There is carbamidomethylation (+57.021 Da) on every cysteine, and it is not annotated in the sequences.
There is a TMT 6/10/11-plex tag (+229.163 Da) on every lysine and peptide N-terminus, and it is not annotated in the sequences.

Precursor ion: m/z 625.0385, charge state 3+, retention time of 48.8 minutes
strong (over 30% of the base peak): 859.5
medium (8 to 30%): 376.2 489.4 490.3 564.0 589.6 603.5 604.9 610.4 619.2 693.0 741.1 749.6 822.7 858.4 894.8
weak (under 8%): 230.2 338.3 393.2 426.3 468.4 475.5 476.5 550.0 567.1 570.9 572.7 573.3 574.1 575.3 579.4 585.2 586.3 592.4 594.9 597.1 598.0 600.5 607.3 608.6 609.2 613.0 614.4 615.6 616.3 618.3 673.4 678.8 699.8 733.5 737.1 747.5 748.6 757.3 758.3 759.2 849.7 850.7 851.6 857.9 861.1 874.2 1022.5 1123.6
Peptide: YKTQFEELK
Chance of being right: 99%
Mods: only the fixed ones
Chemical formula: C79[13C]12H144N15[15N]3O23
Calculated monoisotopic mass: 1872.0965 Da
Mass error: -1.5 ppm
Matched intensity: 33%
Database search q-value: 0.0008
Protein: Nucleoprotein TPR (Tpr, F6ZDS4)
Organism: Mus musculus
Residues the ladder does not order: none
Identified fragments: 376.2: y1 | 393.2: b1 | 426.3: b3 2+ | 489.4: y2 | 490.3: b4 2+ | 564.0: b5 2+ | 600.5: y3-H2O | 618.3: y3 | 619.2: precursor-H2O 3+ | 693.0: b7 2+ | 733.5: b2-NH3 | 741.1: y8 2+ | 747.5: y4 | 748.6: y4 isotope | 749.6: b8 2+ | 894.8: y5 | 1123.6: y7

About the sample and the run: Species of origin: Mus musculus. CAPTURE2.0 biotin pull-down eluates digested on S-Trap micro columns, TMTsixplex labelled and pooled; nanoLC on ACQUITY BEH C18 column coupled to Orbitrap Eclipse Tribrid, LC-MS/MS. Recorded for this sample: strain: embryonic stem cells; material: cells; extract: CAPTURE2.0 biotin pull-down (biotinylated dCas9 with MIR-targeting sgRNAs). Proteins were subjected to digestion with trypsin. The spectra come from Orbitrap Eclipse, and fragmentation was by CID. Fragment tolerance: 0.5 m/z.